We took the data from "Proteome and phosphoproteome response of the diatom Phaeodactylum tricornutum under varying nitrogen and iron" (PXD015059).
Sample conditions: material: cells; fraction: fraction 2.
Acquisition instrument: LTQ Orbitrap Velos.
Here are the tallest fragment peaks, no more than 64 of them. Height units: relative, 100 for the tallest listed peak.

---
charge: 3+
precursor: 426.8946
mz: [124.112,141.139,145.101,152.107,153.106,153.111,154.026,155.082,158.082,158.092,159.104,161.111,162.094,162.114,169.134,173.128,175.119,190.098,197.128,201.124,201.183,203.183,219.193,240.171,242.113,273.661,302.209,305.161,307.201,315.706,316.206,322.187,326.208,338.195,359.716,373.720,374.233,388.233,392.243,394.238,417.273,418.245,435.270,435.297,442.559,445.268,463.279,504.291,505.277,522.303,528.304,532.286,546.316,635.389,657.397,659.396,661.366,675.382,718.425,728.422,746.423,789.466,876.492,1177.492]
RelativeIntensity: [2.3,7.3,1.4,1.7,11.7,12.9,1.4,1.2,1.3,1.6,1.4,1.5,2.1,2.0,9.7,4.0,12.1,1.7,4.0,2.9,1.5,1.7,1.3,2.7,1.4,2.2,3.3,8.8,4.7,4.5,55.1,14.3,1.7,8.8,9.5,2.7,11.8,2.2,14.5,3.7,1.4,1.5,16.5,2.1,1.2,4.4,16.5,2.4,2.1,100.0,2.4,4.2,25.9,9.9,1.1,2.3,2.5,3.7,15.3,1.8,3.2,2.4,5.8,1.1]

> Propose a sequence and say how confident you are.
(+304.21)-SAT(+79.97)ISLFR (prob. 98%)

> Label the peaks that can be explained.
mz,ion
175.119,y1
322.187,y2
435.270,y3
522.303,y4
635.389,y5
392.243,b1
463.279,b2
158.092,y1-NH3
305.161,y2-NH3
418.245,y3-NH3
504.291,y4-H2O
505.277,y4-NH3
718.425,y6-H3PO4
359.716,y6-H3PO4(2+)
789.466,y7-H3PO4
445.268,b2-H2O
546.316,b3-H3PO4
659.396,b4-H3PO4
746.423,b5-H3PO4
394.238,prec-H3PO4(3+)
173.128,internal IS-CO
201.124,internal IS

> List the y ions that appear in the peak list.
y1, y2, y3, y4 and y5.

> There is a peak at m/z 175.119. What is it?
The ion y1 accounts for m/z 175.119: the last residue (R), charge 1+.

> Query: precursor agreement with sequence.
Calc. m/z 426.8969, error -5.3 ppm.